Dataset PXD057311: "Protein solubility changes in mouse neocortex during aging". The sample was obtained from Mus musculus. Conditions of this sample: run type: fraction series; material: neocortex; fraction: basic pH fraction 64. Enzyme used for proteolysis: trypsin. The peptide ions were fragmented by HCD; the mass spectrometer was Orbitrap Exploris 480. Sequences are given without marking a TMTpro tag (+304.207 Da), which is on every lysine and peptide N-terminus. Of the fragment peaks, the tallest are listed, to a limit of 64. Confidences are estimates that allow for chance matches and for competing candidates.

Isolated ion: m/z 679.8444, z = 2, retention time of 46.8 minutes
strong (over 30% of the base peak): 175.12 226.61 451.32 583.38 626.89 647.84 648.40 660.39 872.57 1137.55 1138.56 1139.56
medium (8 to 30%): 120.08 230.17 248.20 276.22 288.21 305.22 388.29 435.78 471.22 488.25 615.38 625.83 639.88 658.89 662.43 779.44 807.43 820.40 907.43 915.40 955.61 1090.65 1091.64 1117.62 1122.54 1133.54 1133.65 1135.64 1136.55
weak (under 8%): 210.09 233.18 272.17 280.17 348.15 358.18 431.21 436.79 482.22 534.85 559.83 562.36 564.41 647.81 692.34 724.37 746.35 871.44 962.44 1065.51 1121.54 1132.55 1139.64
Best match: M[Oxidation]SQGFPSER (prob. 90%)
Modifications: oxidation on M1
Share of listed intensity explained: 24%
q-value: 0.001
Precursor neutral mass: 1357.674 Da
Residues whose order the peaks leave open: P6-E8
Peak assignments:
immonium F 120.08
y1 175.12
cleaved tag 305.22
y4-NH3 471.22
y4 488.25
parent-CH4SO++ 647.84
y6 692.34
b4 724.37
b5-CH4SO 807.43
y7 820.40
b5 871.44
y8 907.43